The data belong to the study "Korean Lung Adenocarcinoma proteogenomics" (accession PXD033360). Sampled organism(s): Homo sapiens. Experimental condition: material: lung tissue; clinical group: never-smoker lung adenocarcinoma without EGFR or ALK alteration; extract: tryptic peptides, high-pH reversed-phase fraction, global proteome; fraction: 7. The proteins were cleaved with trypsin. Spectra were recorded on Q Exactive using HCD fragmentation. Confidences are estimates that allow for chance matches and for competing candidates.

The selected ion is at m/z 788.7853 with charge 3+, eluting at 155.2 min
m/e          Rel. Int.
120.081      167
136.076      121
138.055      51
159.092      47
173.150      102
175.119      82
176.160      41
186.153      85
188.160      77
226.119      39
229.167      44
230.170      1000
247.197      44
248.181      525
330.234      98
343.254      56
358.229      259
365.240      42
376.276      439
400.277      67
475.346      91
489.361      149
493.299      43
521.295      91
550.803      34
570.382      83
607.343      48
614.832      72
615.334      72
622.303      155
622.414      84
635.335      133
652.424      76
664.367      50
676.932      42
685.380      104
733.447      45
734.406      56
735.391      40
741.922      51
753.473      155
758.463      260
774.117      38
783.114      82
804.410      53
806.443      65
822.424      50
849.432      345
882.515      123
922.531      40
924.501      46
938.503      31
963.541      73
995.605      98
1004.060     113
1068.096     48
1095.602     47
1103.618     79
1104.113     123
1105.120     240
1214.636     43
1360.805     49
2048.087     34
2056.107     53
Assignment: [+229.1629]-QYNVDYK[+229.1629]LETYLK[+229.1629] (secure, 99%)
Formula: C102[13C]12H177N20[15N]3O30
Theoretical neutral mass: 2363.3345 Da
Explained intensity: 56%
Species: Homo sapiens
Neutral mass: 2363.334 Da
Order taken from the database: none
Fragment ions:
136.076  imm(Y)
230.170  intact tag
330.234  a1
358.229  b1
376.276  y1
489.361  y2
493.299  a2
521.295  b2
607.343  a3
635.335  b3
652.424  y3
676.932  y7++
685.380  b7++
734.406  b4
741.922  b8++
753.473  y4
758.463  y8++
783.114  p-NH3+++
806.443  b9++
849.432  b5
882.515  y5
922.531  y11++
938.503  b11++
995.605  y6
1004.060  y12++